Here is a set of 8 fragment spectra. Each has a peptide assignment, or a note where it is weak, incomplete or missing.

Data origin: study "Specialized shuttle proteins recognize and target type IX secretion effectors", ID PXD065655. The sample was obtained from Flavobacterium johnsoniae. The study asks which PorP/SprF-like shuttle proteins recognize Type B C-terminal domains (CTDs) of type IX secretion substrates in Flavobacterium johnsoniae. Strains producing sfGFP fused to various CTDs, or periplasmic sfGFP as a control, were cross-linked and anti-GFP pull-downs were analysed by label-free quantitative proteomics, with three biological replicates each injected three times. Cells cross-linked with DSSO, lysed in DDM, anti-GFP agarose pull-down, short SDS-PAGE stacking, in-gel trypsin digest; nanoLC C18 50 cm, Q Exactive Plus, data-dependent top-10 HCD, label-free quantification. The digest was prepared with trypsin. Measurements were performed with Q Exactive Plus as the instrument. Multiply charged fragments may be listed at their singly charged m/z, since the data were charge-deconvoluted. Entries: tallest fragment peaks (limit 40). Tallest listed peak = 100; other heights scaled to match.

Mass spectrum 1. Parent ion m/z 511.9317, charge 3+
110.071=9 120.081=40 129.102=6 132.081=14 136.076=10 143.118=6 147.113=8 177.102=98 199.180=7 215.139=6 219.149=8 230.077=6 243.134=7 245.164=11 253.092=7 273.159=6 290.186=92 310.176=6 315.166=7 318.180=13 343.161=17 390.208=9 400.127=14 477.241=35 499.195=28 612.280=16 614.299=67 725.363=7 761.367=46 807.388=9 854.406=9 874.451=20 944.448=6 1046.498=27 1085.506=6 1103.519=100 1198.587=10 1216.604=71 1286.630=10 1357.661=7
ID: TTILGHSMGGM[+15.9949]LAAR with an M+2 precursor
Match confidence: 15%
Lower-ranked matches: TTILGHSM[+15.9949]GGMLAAR with an M+2 precursor 15%
Measured neutral mass: 1532.773 Da (M+2 peak)
Fragment annotation for the leading candidate: H immonium 110.071, y10 1046.498, y11-18 1085.506, y11 1103.519, y12-18 1198.587, y12 1216.604, b13 1286.630

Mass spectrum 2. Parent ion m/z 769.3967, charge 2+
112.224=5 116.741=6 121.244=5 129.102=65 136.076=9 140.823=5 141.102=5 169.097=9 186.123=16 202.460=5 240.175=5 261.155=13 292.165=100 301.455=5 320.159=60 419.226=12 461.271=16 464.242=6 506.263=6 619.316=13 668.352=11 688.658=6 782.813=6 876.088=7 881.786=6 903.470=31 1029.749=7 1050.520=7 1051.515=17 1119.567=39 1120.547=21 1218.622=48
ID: [+57.0215]-VYVSEGTGNITVNK
Match confidence: 35%
Measured neutral mass: 1536.779 Da
Fragment annotation: a1 129.102, Y immonium 136.076, y2 261.155, a2 292.165, b2 320.159, b3 419.226, y4 461.271, b4 506.263, y11 1119.567, y12 1218.622

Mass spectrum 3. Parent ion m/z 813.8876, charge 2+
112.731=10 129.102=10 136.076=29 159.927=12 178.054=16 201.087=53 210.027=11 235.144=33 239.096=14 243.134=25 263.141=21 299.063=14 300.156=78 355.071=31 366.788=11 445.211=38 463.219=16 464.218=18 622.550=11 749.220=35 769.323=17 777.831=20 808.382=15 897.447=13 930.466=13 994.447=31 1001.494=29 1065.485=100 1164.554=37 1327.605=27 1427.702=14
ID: EAVYVAE[+57.0215]NASLEM[+15.9949]K
Match confidence: 40%
Measured neutral mass: 1625.761 Da
Fragment annotation: y1-18 129.102, Y immonium 136.076, b2 201.087, internal VY-28 235.144, internal LE 243.134, internal VY 263.141, b3 300.156, b4-18 445.211, b4 463.219, y7 808.382, y8 994.447, y9-64 1001.494, y9 1065.485, y10 1164.554, y11 1327.605

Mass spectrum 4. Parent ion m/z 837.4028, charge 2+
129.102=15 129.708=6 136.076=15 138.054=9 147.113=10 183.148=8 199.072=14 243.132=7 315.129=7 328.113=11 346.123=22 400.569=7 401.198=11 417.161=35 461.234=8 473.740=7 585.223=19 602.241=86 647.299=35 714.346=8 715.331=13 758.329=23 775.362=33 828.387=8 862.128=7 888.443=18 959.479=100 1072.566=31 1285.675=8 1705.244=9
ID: [+27.9949]-TSEANAIAIQGENEAK
Match confidence: 85%
Modifications: formylation on the N-terminus; Formula: C68H112N20O29; Calculated mass: 1672.7904 Da; Measured neutral mass: 1672.791 Da
Fragment annotation: y1-18 129.102, y1 147.113, b2-18 199.072, internal EAN 315.129, b3-18 328.113, b3 346.123, b4 417.161, y4 461.234, b6-17 585.223, b6 602.241, y6 647.299, b7 715.331, y7-17 758.329, y7 775.362, p-18(2+) 828.387, y8 888.443, y9 959.479, y10 1072.566

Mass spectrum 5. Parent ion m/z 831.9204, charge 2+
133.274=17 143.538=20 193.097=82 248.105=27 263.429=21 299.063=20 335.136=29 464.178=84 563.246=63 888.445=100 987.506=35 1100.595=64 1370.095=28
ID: [+57.0215]-YNEVLVGQNEELAK
Match confidence: 40%
Measured neutral mass: 1661.826 Da
Fragment annotation: a1 193.097, b2 335.136, b3 464.178, b4 563.246, y8 888.445, y9 987.506, y10 1100.595

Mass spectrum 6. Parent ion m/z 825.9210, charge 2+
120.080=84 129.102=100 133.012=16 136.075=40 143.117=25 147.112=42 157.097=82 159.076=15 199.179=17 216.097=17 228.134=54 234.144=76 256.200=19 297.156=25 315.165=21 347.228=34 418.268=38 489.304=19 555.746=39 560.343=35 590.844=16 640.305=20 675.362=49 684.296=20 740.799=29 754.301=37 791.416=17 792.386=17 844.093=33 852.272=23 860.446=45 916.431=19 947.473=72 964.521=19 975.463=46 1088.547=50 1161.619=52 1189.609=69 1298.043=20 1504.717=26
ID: GVASFTLS[+27.9949]NADAAALSK
Match confidence: 85%
Modifications: formylation on S8; Formula: C71H115N19O26; Calculated mass: 1649.8261 Da; Measured neutral mass: 1649.827 Da
Fragment annotation: F immonium 120.080, a2 129.102, y1 147.112, b2 157.097, internal AS 159.076, b3 228.134, y2 234.144, b4-18 297.156, b4 315.165, y3 347.228, y4 418.268, y5 489.304, y6 560.343, y7 675.362, y9 860.446, y10 975.463, y11 1088.547, y12 1189.609, b16 1504.717

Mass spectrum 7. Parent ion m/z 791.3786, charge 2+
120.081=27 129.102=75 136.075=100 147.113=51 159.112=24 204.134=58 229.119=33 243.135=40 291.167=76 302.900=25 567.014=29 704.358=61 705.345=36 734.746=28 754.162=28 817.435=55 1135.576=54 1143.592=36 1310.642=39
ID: NGTSSGNFLNE[+57.0215]LSGK
Match confidence: 40%
Measured neutral mass: 1580.743 Da
Fragment annotation: F immonium 120.081, y1-18 129.102, y1 147.113, y2 204.134, y3 291.167, y6 704.358, y7 817.435, y10 1135.576

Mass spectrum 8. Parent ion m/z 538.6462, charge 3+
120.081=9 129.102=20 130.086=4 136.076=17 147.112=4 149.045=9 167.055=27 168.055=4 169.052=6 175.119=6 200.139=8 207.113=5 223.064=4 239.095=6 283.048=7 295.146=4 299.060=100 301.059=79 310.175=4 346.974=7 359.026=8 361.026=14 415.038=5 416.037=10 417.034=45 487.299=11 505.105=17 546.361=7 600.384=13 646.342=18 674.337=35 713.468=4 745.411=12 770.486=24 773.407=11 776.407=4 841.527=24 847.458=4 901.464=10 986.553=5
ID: ALH[+57.0215]GTHVAGIIAQIR
Match confidence: 25%
Lower-ranked matches: ALHGTH[+57.0215]VAGIIAQIR 25%; [+57.0215]-ALHGTHVAGIIAQIR 25%
Measured neutral mass: 1612.917 Da
Fragment annotation for the leading candidate: y1 175.119, y4 487.299, y5 600.384, a6 646.342, b6 674.337, y6 713.468, a7 745.411, y7 770.486, b7 773.407, y8 841.527, b9 901.464